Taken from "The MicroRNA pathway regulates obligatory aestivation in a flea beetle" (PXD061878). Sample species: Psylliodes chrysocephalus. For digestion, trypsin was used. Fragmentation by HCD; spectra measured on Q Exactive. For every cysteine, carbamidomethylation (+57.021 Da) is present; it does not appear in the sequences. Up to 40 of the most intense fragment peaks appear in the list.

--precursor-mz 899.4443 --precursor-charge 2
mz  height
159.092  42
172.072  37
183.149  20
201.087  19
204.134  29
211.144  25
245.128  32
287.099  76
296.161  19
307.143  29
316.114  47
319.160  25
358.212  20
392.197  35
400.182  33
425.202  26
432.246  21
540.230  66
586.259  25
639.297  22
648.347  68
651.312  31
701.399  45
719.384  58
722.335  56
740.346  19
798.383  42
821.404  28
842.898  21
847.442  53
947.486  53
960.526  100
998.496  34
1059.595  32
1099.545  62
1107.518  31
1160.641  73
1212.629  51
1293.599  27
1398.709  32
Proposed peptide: NGDLWLTSIFGSTVCK (99%)
Mods: only the fixed ones | Precursor mass error: -1.5 ppm | Share of listed intensity explained: 32% | Cleavages seen: 9 of 15 | Source protein: SMP-30/Gluconolactonase/LRE-like region domain-containing protein (PSYICH_LOCUS5848, A0A9P0GCT3) | Position in protein: 159-174 | Precursor neutral mass: 1796.874 Da | Residues whose order the peaks leave open: N1-G2, S8-I9, G11-V14, C15-K16
Identified fragments: 159.09 is immonium W, 172.07 is b2, 287.10 is b3, 307.14 is y2, 400.18 is b4, 586.26 is b5, 651.31 is y6, 798.38 is y7, 998.50 is y9, 1099.55 is y10, 1212.63 is y11, 1398.71 is y12